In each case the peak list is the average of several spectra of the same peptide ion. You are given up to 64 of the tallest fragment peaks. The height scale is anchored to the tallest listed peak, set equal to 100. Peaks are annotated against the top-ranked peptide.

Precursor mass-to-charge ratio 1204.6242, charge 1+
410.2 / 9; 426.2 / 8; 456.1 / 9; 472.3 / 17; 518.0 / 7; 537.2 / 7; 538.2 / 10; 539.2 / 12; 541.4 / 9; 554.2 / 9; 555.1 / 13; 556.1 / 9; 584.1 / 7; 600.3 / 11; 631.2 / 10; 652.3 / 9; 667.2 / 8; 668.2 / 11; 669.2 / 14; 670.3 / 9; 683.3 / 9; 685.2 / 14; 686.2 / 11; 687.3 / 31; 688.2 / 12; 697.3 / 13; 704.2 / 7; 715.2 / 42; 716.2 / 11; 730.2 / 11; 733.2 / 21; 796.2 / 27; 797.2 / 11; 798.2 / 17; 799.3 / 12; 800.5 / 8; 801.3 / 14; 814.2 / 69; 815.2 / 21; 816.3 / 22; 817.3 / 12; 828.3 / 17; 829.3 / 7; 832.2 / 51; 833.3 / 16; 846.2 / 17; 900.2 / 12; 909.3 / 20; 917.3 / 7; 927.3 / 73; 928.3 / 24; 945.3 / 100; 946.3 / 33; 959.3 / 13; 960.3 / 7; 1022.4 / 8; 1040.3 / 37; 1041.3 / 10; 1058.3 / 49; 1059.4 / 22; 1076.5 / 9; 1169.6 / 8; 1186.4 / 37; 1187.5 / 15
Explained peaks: 472.3: y4, 600.3: y6, 687.3: y7, 816.3: y8, 1076.5: y10, 733.2: b8, 832.2: b9, 1058.3: b11, 715.2: b8-H2O, 814.2: b9-H2O, 927.3: b10-H2O, 1040.3: b11-H2O, 917.3: a10, 945.3: y9 or b10, 1186.4: precursor-H2O, 688.2: y7 13C, 716.2: b8-H2O 13C, 815.2: b9-H2O 13C, 817.3: y8 13C, 833.3: b9 13C, 928.3: b10-H2O 13C, 1041.3: b11-H2O 13C, 1059.4: b11 13C
Peptide matches:
* GAMEESGAVLIK (0.85)
* GAEMESGAVLIK (0.10)
Monoisotopic mass: 1203.6169 Da | Cleavages seen: 7 of 11 | Source protein: Mannitol-1-phosphate 5-dehydrogenase (mtlD, P09424)

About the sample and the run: organism=Escherichia coli. Fragmentation was done with CID. Fragment masses are of low resolution, good to about 0.5 m/z.